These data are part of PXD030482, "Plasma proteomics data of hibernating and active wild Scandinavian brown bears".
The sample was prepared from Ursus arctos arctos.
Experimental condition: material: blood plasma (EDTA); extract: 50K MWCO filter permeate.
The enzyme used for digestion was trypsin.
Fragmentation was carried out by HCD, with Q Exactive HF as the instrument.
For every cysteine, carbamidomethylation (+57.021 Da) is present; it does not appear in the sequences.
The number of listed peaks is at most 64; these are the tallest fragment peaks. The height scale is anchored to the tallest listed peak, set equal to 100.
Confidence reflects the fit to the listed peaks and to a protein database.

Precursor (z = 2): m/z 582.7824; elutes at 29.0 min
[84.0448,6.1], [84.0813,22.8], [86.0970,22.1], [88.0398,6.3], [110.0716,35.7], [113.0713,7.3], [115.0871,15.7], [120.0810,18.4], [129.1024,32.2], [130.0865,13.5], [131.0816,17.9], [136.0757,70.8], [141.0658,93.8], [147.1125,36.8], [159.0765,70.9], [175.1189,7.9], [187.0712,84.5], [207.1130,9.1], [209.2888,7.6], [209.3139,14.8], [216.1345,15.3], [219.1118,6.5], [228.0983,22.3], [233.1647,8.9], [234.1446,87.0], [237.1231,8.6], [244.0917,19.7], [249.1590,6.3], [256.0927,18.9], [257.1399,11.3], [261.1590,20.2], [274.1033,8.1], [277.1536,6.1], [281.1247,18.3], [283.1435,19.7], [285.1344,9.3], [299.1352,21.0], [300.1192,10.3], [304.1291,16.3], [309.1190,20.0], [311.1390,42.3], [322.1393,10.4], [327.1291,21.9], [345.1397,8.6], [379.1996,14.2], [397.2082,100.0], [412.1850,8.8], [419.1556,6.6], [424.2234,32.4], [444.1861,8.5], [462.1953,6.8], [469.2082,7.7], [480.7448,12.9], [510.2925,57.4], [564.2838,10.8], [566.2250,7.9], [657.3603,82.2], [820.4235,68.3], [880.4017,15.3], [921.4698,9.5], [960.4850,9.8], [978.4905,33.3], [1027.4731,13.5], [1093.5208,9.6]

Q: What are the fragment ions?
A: 147.1125 is y(1)+, 234.1446 is y(2)+, 397.2082 is y(3)+, 510.2925 is y(4)+, 657.3603 is y(5)+, 820.4235 is y(6)+, 921.4698 is y(7)+, 978.4905 is y(8)+, 1093.5208 is y(9)+, 187.0712 is b(2)+, 244.0917 is b(3)+, 345.1397 is b(4)+, 129.1024 is y(1)-H2O+, 130.0865 is y(1)-NH3+, 216.1345 is y(2)-H2O+, 379.1996 is y(3)-H2O+, 960.4850 is y(8)-H2O+, 480.7448 is y(8)-H2O++, 327.1291 is b(4)-H2O+, 159.0765 is a(2)+, 233.1647 is FL-CO internal, 249.1590 is LY-CO internal, 256.0927 is DGT-H2O internal, 261.1590 is FL internal, 274.1033 is DGT internal, 277.1536 is LY internal, 283.1435 is YF-CO internal, 304.1291 is GTY-H2O internal, 311.1390 is YF internal, 322.1393 is GTY internal, 412.1850 is TYF internal, 424.2234 is YFL internal, 469.2082 is GTYF internal, 84.0813 is Imm-K-NH3, 86.0970 is Imm-L/I, 88.0398 is Imm-D, 120.0810 is Imm-F, 136.0757 is Imm-Y

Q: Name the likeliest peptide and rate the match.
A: {"ADGTYFLYSK": "99%"}